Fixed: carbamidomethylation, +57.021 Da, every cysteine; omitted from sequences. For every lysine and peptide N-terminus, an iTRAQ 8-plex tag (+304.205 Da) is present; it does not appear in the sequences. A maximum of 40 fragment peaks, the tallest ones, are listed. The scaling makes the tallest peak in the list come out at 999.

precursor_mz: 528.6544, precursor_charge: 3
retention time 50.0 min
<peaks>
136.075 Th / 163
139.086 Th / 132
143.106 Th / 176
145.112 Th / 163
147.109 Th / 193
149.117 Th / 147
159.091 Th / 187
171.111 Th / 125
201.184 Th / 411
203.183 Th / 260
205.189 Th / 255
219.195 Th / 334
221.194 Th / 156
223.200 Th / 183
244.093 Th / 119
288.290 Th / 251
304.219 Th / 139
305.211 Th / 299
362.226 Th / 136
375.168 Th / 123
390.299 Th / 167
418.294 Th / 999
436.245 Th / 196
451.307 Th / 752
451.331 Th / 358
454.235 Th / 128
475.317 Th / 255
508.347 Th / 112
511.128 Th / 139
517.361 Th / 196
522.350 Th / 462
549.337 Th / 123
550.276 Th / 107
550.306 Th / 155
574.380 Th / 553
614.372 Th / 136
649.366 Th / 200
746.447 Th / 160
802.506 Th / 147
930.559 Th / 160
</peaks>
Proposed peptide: IVGLDQMAK as its M+1 isotope
How sure: high
Modifications: only the fixed ones | Chemical formula: C56[13C]14H123N17[15N]2O19S | Monoisotopic mass: 1581.9374 Da | Matched intensity: 39% | Bonds covered: 7 of 8 | Neutral mass: 1582.941 Da (M+1 peak)
Marked peaks:
ion	m/z
y1	451.31
y2	522.35
b1	418.29
b2	517.36
b3	574.38
b5	802.51
b6	930.56
a1	390.30
whole tag	305.21

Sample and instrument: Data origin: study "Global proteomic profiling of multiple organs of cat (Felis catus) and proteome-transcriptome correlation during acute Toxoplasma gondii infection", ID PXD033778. The origin of the sample is Felis catus. The digestion used trypsin. The mass spectrometer used for acquisition was TripleTOF 5600.